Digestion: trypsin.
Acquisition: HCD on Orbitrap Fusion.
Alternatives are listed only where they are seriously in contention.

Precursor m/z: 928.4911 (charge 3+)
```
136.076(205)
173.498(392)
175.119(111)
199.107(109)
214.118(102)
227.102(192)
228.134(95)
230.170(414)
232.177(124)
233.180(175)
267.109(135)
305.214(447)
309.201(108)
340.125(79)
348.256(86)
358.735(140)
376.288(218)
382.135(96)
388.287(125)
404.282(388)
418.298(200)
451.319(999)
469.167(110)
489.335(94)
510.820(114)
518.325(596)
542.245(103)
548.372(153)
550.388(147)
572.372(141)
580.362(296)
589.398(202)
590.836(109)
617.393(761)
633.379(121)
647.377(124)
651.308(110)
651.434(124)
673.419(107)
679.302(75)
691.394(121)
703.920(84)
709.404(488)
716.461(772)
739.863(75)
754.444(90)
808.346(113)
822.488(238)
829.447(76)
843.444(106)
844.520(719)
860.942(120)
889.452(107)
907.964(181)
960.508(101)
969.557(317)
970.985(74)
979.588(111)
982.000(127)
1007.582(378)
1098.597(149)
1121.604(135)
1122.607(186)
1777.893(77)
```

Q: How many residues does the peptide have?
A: Number of residues: 18.

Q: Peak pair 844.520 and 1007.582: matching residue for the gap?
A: The spacing comes out at 163.062. That corresponds to tyrosine (Y), residue mass 163.063.

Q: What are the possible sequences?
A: [TMTpro]-VNVVQYPELSDHEFIEEK[TMTpro]
Posterior probability: 90%
Could also be: none

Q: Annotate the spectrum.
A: 451.32 y1; 580.36 y2; 709.40 y3; 822.49 y4; 969.56 y5; 1098.60 y6; 404.28 b1; 518.33 b2; 617.39 b3; 716.46 b4; 844.52 b5; 1007.58 b6; 843.44 b12++; 907.96 b13++; 691.39 y3-H2O; 376.29 a1; 589.40 a3; 979.59 a6; 199.11 PE-CO internal; 214.12 NV internal; 227.10 PE internal; 228.13 VQ internal; 267.11 HE internal; 340.13 SDH internal; 382.14 DHE internal; 469.17 SDHE internal; 542.25 PELSD internal; 679.30 PELSDH internal; 136.08 Y immonium; 305.21 whole tag